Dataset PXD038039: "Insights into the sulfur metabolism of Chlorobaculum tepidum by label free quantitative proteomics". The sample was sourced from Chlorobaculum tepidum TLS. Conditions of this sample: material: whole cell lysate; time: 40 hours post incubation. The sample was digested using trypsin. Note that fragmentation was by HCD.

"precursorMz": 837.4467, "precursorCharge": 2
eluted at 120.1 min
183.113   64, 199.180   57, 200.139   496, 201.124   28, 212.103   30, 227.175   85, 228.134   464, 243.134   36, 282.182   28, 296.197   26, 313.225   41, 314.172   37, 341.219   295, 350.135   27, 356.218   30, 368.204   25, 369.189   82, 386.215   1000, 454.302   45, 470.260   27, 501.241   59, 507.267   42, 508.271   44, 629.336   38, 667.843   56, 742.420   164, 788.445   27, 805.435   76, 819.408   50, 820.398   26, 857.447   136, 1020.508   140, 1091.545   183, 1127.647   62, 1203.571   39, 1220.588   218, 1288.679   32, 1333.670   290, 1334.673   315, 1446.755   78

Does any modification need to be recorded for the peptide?
No reportable modification.

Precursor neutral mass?
1672.879 Da. Working: subtract the proton mass 1.00728 from the m/z, then multiply by 2.

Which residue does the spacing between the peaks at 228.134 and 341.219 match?
The spacing of 113.085 matches leucine or isoleucine (L/I), whose residue mass is 113.084.

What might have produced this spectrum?
NLILEAYDLKDPNR (very high)

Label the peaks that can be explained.
199.180 -> int. LI-CO, 200.139 -> a2, 212.103 -> int. PN, 227.175 -> int. LI, 228.134 -> b2, 243.134 -> int. LE, 313.225 -> a3, 314.172 -> int. LEA, 341.219 -> b3, 350.135 -> int. AYD, 356.218 -> int. ILE, 368.204 -> y3-H2O, 369.189 -> y3-NH3, 386.215 -> y3, 454.302 -> b4, 501.241 -> y4, 629.336 -> y5, 742.420 -> y6, 857.447 -> y7, 1020.508 -> y8, 1091.545 -> y9, 1203.571 -> y10-NH3, 1220.588 -> y10, 1288.679 -> b11, 1333.670 -> y11, 1334.673 -> y11 isotope, 1446.755 -> y12

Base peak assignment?
Assignment for m/z 386.215: y3, i.e. the last 3 residues (PNR), charge 1+.

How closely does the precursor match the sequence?
The error is +0.2 ppm, given a calculated m/z of 837.4465.

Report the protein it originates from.
DUF4136 domain-containing protein (CT1157, Q8KD97), residues 156 to 169.